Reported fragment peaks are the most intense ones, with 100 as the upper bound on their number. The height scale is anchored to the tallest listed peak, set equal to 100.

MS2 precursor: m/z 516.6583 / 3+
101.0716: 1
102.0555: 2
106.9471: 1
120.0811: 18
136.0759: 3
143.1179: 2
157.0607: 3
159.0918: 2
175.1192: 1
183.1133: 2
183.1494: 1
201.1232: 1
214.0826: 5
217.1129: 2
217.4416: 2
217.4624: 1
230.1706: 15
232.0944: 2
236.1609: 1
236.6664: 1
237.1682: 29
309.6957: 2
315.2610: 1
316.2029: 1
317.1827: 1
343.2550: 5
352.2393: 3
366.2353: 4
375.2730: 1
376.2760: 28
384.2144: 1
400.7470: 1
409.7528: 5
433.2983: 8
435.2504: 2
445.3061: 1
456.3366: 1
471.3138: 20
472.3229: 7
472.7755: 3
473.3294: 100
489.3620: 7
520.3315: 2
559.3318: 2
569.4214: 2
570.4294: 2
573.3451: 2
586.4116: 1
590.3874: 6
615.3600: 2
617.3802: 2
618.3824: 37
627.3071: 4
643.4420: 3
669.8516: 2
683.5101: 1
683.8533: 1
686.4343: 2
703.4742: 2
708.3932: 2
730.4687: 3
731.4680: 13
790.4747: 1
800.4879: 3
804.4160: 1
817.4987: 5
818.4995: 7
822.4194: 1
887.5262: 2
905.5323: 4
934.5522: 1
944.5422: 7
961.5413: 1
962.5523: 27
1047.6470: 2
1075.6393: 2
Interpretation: [TMT6plex]-LQFISSGLPK[TMT6plex] (near certain, 99%)
Mods: a TMT 6/10/11-plex tag on the N-terminus and a TMT 6/10/11-plex tag on K10
Elemental formula: C67[13C]8H124N14[15N]2O18
Theoretical neutral mass: 1546.9489 Da
Precursor error: +2.7 ppm
Matched intensity: 78%
Backbone bonds with an ion: 9 of 9
Protein match: Aconitate hydratase, mitochondrial (Aco2, Q9ER34)
Location: 108-117
Neutral mass: 1546.953 Da
Order not fixed by the main ion series: none
Assigned peaks:
101.0716: Imm-Q
120.0811: Imm-F
183.1133: int(IS-18)
201.1232: int(IS)
214.0826: int(SSG-18)
230.1706: tag ion
232.0944: int(SSG)
237.1682: y2^2+
315.2610: a1
343.2550: b1
376.2760: y1
471.3138: b2
473.3294: y2
586.4116: y3
590.3874: a3
618.3824: b3
643.4420: y4
703.4742: a4
730.4687: y5
731.4680: b4
800.4879: b5-18
817.4987: y6
818.4995: b5
887.5262: b6-18
905.5323: b6
934.5522: a7
944.5422: b7-18
962.5523: b7
1047.6470: a8
1075.6393: b8

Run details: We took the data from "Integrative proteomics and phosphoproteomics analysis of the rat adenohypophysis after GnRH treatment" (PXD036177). Sample from Rattus norvegicus. Sample details: material: adenohypophysis; multiplexed conditions: negative control and GnRH (gonadorelin) treated. The digest was prepared with trypsin. The peptide ions were fragmented by HCD; the mass spectrometer was Q Exactive HF.